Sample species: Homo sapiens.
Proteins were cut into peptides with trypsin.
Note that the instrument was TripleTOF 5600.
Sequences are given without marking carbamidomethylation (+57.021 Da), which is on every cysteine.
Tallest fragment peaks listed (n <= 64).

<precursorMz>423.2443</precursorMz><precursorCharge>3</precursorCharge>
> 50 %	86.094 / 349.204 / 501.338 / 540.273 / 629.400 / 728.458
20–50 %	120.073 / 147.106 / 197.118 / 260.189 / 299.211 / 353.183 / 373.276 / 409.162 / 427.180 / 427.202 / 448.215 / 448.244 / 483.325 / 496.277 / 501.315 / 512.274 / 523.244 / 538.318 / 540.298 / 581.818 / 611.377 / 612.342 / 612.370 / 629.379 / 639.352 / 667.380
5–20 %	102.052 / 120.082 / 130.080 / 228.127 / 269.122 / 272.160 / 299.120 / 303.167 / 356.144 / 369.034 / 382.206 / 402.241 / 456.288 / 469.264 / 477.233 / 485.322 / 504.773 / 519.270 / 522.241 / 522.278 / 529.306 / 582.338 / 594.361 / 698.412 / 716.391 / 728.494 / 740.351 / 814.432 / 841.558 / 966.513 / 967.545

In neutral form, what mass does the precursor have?
1266.711 Da [(m/z − 1.00728) × 3].

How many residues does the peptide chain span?
It has 12 residues.

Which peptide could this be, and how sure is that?
GPNSALVQQLIK
Est. probability: 0.99
Competing matches: none close

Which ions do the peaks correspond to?
- 86.09: imm(L/I)
- 269.12: b3
- 272.16: internal SAL
- 373.28: y3
- 483.33: y4-18
- 501.34: y4
- 523.24: b6-17
- 540.27: b6
- 612.37: y5-17
- 629.40: y5
- 639.35: b7
- 728.46: y6
- 841.56: y7

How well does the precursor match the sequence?
The m/z calculates to 423.2505, so the error is -14.6 ppm.